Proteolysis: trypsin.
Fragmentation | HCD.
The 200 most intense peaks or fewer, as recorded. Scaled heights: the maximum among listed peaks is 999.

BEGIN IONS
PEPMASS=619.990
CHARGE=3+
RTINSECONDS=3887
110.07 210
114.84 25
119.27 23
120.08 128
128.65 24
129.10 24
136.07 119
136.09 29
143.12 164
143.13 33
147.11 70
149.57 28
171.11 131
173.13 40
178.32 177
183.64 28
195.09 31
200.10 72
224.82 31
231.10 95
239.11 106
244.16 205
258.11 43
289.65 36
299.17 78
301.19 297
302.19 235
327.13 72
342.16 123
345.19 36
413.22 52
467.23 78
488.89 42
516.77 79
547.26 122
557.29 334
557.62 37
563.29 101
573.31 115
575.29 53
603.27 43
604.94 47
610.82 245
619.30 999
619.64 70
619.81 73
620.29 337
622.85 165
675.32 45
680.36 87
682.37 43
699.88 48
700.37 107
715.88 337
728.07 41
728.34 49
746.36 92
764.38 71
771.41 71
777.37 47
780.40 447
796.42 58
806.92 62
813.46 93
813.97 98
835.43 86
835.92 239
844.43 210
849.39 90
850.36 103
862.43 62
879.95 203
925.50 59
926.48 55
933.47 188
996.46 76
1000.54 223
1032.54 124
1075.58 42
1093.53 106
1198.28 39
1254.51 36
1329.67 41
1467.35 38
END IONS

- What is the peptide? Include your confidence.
  VAQEADVIVHNGAIVHW
Match probability: 99%
Could also be: nothing close

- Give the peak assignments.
  342.16  y2
682.37  y6
933.47  y8
467.23  y8^2
1032.54  y9
516.77  y9^2
573.31  y10^2
622.85  y11^2
680.36  y12^2
715.88  y13^2
780.40  y14^2
844.43  y15^2
563.29  y15^3
879.95  y16^2
171.11  b2
299.17  b3
925.50  b9
771.41  y14-18^2
835.43  y15-18^2
835.92  y15-17^2
700.37  b14-18^2
143.12  a2
200.10  internal AQ
258.11  internal QE
110.07  imm(H)